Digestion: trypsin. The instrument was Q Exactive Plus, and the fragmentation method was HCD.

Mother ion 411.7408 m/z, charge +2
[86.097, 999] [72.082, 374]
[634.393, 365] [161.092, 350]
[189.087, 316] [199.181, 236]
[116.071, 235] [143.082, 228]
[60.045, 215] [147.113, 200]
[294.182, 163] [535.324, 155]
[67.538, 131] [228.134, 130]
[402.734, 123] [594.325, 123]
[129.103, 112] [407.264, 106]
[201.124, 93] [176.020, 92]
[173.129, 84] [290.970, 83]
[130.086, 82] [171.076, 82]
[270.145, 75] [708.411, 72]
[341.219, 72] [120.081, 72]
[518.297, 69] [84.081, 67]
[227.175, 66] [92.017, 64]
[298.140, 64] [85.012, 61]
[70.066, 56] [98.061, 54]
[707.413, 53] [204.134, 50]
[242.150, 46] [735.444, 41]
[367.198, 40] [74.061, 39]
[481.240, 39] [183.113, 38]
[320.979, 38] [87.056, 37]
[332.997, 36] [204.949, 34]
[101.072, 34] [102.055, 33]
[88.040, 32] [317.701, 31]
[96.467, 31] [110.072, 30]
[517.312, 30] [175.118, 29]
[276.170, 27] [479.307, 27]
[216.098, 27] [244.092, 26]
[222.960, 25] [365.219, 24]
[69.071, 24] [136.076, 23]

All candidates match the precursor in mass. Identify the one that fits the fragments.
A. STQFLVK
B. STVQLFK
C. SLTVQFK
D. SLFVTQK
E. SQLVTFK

Pick B, STVQLFK. Matched b and y ions: 5 for A, 8 for B, 4 for C, 3 for D and 4 for E.

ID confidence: 99%
Identified fragments:
147.113  y1
294.182  y2
407.264  y3
535.324  y4
634.393  y5
317.701  y5(2+)
735.444  y6
189.087  b2
129.103  y1-H2O
130.086  y1-NH3
276.170  y2-H2O
517.312  y4-H2O
518.297  y4-NH3
171.076  b2-H2O
270.145  b3-H2O
60.045  a1
161.092  a2
402.734  prec-H2O(2+)
173.129  int. TV-CO
183.113  int. TV-H2O
201.124  int. TV
228.134  int. VQ
242.150  int. QL
341.219  int. VQL
72.082  immonium V
74.061  immonium T
84.081  immonium K-NH3
86.097  immonium L/I
101.072  immonium Q
120.081  immonium F